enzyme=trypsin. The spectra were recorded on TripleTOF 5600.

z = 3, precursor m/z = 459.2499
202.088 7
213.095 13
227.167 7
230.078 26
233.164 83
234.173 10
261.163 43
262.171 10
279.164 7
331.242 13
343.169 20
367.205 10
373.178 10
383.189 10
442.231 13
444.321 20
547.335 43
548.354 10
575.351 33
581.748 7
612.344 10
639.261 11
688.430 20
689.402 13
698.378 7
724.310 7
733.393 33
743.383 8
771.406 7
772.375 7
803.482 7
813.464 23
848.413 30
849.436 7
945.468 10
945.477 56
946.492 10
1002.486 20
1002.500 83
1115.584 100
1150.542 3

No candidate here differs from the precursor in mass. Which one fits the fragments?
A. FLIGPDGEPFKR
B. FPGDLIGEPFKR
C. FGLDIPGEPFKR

Answer: A (FLIGPDGEPFKR). Tally of matched b and y ions: 8 for A, 3 for B and 3 for C.

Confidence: 99%
Labelled peaks:
547.335 y4+
733.393 y6+ +GE
367.205 y6++
848.413 y7+ +D
945.477 y8+ +P
1002.500 y9+ +G
1115.584 y10+ +I
261.163 b2+ +FL
233.164 a2+
383.189 int(IGPD)